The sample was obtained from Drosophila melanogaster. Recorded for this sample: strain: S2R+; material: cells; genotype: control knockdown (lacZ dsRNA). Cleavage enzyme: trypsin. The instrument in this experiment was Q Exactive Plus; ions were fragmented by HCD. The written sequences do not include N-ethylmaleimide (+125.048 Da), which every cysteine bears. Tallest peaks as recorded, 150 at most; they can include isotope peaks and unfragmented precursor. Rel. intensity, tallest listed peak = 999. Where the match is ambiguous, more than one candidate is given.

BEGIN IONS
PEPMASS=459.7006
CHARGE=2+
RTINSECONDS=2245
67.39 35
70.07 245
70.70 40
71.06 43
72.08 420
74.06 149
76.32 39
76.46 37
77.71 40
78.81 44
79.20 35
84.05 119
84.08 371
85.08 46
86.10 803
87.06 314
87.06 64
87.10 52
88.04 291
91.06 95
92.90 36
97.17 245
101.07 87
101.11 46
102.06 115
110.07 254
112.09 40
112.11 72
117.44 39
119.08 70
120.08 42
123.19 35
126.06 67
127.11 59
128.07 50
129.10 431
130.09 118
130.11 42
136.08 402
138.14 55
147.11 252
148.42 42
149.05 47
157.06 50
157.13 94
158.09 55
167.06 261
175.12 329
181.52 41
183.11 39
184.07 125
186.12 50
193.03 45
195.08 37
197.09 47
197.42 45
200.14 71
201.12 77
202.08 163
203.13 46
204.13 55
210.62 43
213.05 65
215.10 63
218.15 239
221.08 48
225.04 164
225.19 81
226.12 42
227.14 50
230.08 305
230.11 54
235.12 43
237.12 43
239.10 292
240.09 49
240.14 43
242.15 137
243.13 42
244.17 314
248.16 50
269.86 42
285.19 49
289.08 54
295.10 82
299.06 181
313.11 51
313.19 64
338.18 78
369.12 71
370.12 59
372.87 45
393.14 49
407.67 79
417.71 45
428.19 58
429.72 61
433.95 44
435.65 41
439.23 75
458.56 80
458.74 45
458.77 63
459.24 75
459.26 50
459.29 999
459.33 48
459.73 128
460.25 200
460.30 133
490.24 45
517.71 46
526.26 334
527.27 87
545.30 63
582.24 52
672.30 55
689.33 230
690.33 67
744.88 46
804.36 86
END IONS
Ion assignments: 175.12 y1 +R, 338.18 y2 +Y, 439.23 y3 +T, 526.26 y4 +S, 689.33 y5 +Y, 804.36 y6 +D, 230.08 b2 +ND, 393.14 b3 +Y, 158.09 y1-NH3, 672.30 y5-NH3, 213.05 b2-NH3, 87.06 a1, 202.08 a2, 74.06 imm T, 88.04 imm D, 112.09 imm R-NH3, 136.08 imm Y, 527.27 y4 isotope, 690.33 y5 isotope
Top candidate: NDYSTYR (99%)
Modifications: none | Elemental formula: C39H55N11O15 | Monoisotopic mass: 917.3879 Da | Precursor mass error: -1.4 ppm | Bonds covered: 6 of 6